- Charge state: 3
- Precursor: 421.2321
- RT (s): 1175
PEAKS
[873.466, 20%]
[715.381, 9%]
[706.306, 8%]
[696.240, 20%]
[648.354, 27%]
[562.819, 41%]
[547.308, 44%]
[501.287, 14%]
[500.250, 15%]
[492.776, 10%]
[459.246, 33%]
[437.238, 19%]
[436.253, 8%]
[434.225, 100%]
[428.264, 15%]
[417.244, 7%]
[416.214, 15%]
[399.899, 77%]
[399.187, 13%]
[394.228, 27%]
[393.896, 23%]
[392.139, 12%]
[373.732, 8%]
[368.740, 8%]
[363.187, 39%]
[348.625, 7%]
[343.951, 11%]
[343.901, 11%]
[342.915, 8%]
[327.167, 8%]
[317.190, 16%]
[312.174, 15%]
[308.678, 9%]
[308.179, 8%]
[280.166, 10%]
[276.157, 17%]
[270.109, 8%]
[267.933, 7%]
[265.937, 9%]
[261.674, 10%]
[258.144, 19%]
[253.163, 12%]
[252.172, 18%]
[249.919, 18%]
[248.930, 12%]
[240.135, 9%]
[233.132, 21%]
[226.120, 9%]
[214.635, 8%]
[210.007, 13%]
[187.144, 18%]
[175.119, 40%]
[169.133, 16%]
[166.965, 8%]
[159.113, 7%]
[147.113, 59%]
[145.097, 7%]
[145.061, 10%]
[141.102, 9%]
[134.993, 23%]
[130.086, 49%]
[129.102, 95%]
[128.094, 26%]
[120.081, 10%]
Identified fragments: {"y1+": 147.113, "y2+": 276.157, "y3+": 363.187, "y4+": 434.225, "y5+": 547.308, "y6+": 648.354, "y8+": 873.466, "y8++": 437.238, "y9++": 501.287, "b6+": 715.381, "y1-H2O+": 129.102, "y1-NH3+": 130.086, "y2-H2O+": 258.144, "y4-H2O+": 416.214, "y9-NH3++": 492.776, "a2+": 233.132, "parent-CH4SO+++": 399.899, "internal-PQT": 327.167}
Proposed sequence: M(ox)IKPQTLASEK
Match confidence: very high
Not ruled out: none
Calculated mass: 1260.6748 Da
Bonds covered: 8 of 10
Protein: Peroxiredoxin-like 2A (PRXL2A, Q9BRX8)
Position in protein: 218-228
Taxon: Homo sapiens
Observed mass: 1260.674 Da
Order not fixed by the main ion series: M1-I2, P4-Q5

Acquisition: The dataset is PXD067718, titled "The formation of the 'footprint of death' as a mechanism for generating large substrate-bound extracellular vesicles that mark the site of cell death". This sample is of Homo sapiens origin. Sample conditions: strain: A431; treatment: BH3-mimetic cocktail (ABT-737 plus S63845); dose: 2.5 µM ABT-737, 0.5 µM S63845. For digestion, trypsin was used. Fragmentation was carried out by HCD, with Orbitrap Eclipse as the instrument.